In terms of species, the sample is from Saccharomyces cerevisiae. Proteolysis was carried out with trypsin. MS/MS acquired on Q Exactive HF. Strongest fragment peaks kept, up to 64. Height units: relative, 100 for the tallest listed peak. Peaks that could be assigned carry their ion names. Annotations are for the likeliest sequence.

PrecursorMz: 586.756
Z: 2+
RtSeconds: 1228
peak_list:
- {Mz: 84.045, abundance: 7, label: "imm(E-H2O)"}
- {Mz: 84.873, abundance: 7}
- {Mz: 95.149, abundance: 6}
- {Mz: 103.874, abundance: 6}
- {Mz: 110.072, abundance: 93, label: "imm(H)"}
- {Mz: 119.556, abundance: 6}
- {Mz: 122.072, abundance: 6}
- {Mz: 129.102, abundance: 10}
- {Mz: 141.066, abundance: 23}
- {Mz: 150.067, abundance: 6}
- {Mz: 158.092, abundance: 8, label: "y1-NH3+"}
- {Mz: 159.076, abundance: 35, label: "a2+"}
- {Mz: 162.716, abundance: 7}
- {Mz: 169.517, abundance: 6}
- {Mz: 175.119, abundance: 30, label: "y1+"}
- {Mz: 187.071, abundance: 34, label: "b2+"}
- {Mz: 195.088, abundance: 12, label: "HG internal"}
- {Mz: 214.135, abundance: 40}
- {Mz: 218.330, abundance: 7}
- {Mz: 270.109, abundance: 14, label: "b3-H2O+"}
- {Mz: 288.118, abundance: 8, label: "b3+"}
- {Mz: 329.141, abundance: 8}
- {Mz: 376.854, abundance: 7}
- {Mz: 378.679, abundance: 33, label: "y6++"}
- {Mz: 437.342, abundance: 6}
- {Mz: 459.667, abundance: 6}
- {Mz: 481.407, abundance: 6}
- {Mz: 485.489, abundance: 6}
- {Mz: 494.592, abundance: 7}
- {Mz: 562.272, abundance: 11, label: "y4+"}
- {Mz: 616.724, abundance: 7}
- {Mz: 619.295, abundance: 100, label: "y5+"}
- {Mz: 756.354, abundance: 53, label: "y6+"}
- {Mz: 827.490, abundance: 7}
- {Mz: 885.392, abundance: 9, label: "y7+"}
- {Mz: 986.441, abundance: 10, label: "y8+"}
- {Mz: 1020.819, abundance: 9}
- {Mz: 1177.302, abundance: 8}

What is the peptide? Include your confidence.
GETEHGNWSR (prob. 99%)